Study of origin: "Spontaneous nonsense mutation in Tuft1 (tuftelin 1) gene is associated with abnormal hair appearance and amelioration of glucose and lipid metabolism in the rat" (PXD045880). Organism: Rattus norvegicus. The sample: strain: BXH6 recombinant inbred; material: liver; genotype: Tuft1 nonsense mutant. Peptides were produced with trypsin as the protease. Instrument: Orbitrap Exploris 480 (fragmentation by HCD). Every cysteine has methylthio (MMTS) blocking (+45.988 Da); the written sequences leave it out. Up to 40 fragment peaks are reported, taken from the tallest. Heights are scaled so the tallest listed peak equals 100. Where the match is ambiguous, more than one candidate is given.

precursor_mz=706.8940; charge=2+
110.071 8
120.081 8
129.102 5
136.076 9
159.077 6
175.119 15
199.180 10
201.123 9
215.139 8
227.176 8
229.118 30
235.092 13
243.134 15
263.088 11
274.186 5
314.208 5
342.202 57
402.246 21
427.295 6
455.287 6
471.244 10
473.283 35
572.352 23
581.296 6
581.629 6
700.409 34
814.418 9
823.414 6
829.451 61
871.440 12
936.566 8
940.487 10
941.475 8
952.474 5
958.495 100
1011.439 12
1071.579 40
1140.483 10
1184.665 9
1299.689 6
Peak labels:
- 175.119: y1
- 274.186: y2
- 402.246: y4
- 473.283: y5
- 572.352: y6
- 700.409: y7
- 829.451: y8
- 958.495: y9
- 1071.579: y10
- 1184.665: y11
- 1299.689: y12
- 229.118: b2
- 342.202: b3
- 455.287: b4
- 941.475: y9-NH3
- 823.414: b7-H2O
- 201.123: a2
- 314.208: a3
- 199.180: LL-CO internal
- 215.139: LE-CO internal
- 227.176: LL internal
- 243.134: LE internal
- 471.244: DLLE internal
Call: LDLLEEQVAGAVR (99%)
PTMs: none
Molecular formula: C61H105N17O21
Error: +4.5 ppm
Share of listed intensity explained: 78%
Cleavages seen: 11 of 12